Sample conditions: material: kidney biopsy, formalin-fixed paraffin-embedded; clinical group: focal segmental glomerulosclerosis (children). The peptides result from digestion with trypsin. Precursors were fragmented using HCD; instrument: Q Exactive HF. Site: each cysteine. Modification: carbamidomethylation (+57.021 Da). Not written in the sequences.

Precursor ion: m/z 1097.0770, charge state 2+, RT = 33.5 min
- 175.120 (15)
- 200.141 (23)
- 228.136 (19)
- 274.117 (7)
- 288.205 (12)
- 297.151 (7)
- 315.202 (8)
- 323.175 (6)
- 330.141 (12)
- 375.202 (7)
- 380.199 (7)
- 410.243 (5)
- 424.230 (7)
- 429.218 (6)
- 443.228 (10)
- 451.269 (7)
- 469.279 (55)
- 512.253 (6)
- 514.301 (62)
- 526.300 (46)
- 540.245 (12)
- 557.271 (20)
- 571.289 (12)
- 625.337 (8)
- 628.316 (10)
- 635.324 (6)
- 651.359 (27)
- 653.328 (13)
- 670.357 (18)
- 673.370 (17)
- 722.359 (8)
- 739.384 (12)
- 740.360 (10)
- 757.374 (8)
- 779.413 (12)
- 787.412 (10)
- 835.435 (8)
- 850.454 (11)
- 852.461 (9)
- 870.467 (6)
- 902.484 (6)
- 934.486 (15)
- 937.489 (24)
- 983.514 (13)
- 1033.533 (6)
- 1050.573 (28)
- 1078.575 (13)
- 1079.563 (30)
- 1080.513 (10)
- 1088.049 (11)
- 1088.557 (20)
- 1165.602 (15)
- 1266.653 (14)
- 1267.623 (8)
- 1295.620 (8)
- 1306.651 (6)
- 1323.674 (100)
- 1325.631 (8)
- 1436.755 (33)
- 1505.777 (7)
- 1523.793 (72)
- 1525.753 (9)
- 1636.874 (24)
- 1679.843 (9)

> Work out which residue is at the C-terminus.
Arginine, i.e. R.

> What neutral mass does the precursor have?
Neutral mass = 2 × (m/z − 1.00728) = 2192.139 Da.

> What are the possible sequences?
NISNQLSIGTDISAQHPELR
Est. probability: 99%

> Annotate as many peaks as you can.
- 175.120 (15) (y1)
- 200.141 (23) (a2)
- 228.136 (19) (b2)
- 274.117 (7) (?)
- 288.205 (12) (y2)
- 297.151 (7) (?)
- 315.202 (8) (?)
- 323.175 (6) (?)
- 330.141 (12) (internal SNQ)
- 375.202 (7) (?)
- 380.199 (7) (?)
- 410.243 (5) (?)
- 424.230 (7) (?)
- 429.218 (6) (?)
- 443.228 (10) (internal ISNQ)
- 451.269 (7) (?)
- 469.279 (55) (?)
- 512.253 (6) (?)
- 514.301 (62) (y4)
- 526.300 (46) (?)
- 540.245 (12) (b5-NH3)
- 557.271 (20) (b5)
- 571.289 (12) (?)
- 625.337 (8) (?)
- 628.316 (10) (?)
- 635.324 (6) (?)
- 651.359 (27) (y5)
- 653.328 (13) (b6-NH3)
- 670.357 (18) (b6)
- 673.370 (17) (?)
- 722.359 (8) (?)
- 739.384 (12) (b7-H2O)
- 740.360 (10) (b7-NH3)
- 757.374 (8) (?)
- 779.413 (12) (y6)
- 787.412 (10) (?)
- 835.435 (8) (?)
- 850.454 (11) (y7)
- 852.461 (9) (b8-H2O)
- 870.467 (6) (b8)
- 902.484 (6) (?)
- 934.486 (15) (?)
- 937.489 (24) (y8)
- 983.514 (13) (y18 2+)
- 1033.533 (6) (?)
- 1050.573 (28) (y9)
- 1078.575 (13) (?)
- 1079.563 (30) (?)
- 1080.513 (10) (?)
- 1088.049 (11) (?)
- 1088.557 (20) (prec-NH3 2+)
- 1165.602 (15) (y10)
- 1266.653 (14) (y11)
- 1267.623 (8) (?)
- 1295.620 (8) (?)
- 1306.651 (6) (y12-NH3)
- 1323.674 (100) (y12)
- 1325.631 (8) (?)
- 1436.755 (33) (y13)
- 1505.777 (7) (y14-H2O)
- 1523.793 (72) (y14)
- 1525.753 (9) (b15-NH3)
- 1636.874 (24) (y15)
- 1679.843 (9) (b16)

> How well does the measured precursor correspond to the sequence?
With a calculated m/z of 1097.0666, the error comes to +9.5 ppm.